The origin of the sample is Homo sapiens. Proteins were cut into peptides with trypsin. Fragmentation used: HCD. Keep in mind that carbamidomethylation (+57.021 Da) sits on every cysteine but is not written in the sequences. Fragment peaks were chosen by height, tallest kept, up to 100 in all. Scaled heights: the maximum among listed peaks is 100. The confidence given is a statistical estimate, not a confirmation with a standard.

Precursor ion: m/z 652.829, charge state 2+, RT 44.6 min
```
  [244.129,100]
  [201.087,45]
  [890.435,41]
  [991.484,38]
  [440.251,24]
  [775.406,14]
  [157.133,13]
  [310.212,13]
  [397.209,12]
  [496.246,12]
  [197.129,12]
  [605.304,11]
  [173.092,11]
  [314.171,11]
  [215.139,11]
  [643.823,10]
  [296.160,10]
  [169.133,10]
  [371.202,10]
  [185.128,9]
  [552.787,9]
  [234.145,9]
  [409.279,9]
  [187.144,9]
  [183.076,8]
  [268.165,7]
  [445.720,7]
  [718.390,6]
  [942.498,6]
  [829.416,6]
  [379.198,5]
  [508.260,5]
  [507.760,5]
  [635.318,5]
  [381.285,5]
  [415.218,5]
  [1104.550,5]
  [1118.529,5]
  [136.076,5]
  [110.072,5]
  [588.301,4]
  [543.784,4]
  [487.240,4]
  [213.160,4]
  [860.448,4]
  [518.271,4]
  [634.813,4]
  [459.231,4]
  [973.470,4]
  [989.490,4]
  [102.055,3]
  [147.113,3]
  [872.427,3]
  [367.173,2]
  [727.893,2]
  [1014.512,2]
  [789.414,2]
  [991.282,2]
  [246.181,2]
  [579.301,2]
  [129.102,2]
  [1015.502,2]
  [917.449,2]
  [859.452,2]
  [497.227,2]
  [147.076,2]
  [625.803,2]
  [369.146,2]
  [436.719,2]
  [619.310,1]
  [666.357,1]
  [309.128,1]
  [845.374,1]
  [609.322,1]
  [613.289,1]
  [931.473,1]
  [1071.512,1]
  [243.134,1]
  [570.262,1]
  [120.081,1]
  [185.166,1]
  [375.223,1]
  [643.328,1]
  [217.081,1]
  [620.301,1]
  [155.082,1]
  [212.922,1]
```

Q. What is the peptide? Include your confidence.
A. EALTN(deam)GLSFHSK
Est. probability: 99%

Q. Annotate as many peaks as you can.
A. 102.055 [a1], 110.072 [Imm-H], 120.081 [Imm-F], 129.102 [y1-H2O], 147.113 [y1], 157.133 [int AL-CO], 173.092 [a2], 183.076 [b2-H2O], 185.128 [int AL], 187.144 [int LT-CO], 197.129 [int LT-H2O], 201.087 [b2], 215.139 [int LT], 217.081 [int TN(deam)], 234.145 [y2], 296.160 [b3-H2O], 314.171 [b3], 371.202 [y3], 379.198 [y7-H2O++], 397.209 [b4-H2O], 415.218 [b4], 436.719 [y8-H2O++], 445.720 [y8++], 487.240 [y9-H2O++], 496.246 [y9++], 518.271 [y4], 543.784 [y10-H2O++], 552.787 [y10++], 579.301 [y11-H2O++], 588.301 [y11++], 605.304 [y5], 643.823 [p-H2O++], 718.390 [y6], 775.406 [y7], 872.427 [y8-H2O], 890.435 [y8], 973.470 [y9-H2O], 991.484 [y9], 1071.512 [b10]

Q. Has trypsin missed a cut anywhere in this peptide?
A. There are none.

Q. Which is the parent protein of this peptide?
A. Autism susceptibility gene 2 protein (AUTS2, Q8WXX7), residues 127 to 138.

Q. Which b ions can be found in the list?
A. b2, b3, b4 and b10.

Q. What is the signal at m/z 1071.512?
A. That peak, m/z 1071.512, is b10: the first 10 residues (EALTNGLSFH), charge 1+.